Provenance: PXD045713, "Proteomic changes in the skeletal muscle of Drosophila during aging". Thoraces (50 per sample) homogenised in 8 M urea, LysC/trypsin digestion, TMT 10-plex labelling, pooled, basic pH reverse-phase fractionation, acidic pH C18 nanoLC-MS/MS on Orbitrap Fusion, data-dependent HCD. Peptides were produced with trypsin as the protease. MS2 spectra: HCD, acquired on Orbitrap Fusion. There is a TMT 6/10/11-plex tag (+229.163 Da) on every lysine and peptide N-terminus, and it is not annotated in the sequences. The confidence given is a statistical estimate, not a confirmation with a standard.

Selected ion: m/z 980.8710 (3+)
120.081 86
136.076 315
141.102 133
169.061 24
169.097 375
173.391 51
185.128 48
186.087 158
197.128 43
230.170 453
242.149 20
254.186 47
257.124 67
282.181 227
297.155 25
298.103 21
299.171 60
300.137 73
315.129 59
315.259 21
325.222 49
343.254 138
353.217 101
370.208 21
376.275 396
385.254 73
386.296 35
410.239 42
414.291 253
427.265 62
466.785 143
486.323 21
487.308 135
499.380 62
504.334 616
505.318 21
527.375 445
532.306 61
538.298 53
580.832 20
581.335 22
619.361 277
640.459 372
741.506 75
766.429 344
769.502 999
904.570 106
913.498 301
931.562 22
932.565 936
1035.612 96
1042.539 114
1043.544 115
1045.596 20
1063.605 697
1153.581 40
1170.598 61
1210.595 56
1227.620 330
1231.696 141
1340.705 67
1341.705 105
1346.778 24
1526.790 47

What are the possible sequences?
LAIIEYMPALAGQLGQEFFDQK
Confidence: 99%
Alternative assignments: nothing close

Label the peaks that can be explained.
b5: 769.502
b6: 932.565
b7: 1063.605
y2: 504.334
intact tag: 230.170
b3: 527.375
y1: 376.275
PA internal: 169.097
b4: 640.459
y4: 766.429
y8: 1227.620
Y immonium: 136.076
y5: 913.498
y3: 619.361
b2: 414.291
PAL internal: 282.181
GQ internal: 186.087
b9: 1231.696
b1: 343.254
y2-NH3: 487.308
PA-CO internal: 141.102
y6 isotope: 1043.544
y6: 1042.539
a6: 904.570
y9 isotope: 1341.705
PALA internal: 353.217
a7: 1035.612
F immonium: 120.081
a5: 741.506
MPA internal: 300.137
AGQ internal: 257.124
y9: 1340.705
a3: 499.380
y7: 1170.598
GQL internal: 299.171
GQE internal: 315.129
y8-NH3: 1210.595
PALAGQ internal: 538.298
AI internal: 185.128
PALAG internal: 410.239
y7-NH3: 1153.581
a2: 386.296
LAGQ internal: 370.208
y2-H2O: 486.323
a1: 315.259
QL internal: 242.149
b7-H2O: 1045.596

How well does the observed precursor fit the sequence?
We calculate m/z 980.8697, so the error is +1.3 ppm.

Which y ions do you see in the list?
y1, y2, y3, y4, y5, y6, y7, y8 and y9.